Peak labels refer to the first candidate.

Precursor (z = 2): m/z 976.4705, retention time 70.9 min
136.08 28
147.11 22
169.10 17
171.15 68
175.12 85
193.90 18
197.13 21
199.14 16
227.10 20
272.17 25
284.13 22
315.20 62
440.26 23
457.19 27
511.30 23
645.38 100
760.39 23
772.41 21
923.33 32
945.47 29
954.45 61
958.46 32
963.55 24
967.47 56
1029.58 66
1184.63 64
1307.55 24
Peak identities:
- 175.12: y1+ +R
- 645.38: y5+
- 1029.58: y9+
- 457.19: b4+
- 923.33: b8+
- 1307.55: b12+
- 967.47: prec-H2O++
- 227.10: PE internal
- 136.08: imm Y
Putative peptide: TPEEYMGDVIGDLNSRR (prob. 0.90)
Formula: C81H130N24O30S
Precursor error: +8.1 ppm
Share of listed intensity explained: 43%
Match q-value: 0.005
Order taken from the database: T1-E4, Y5-D8, V9-D12, L13-R16

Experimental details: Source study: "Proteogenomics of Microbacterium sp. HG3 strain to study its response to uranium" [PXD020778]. This sample is of Microbacterium sp. origin. Experimental condition: strain: HG3. Cleaved with trypsin. Instrument = Q Exactive HF.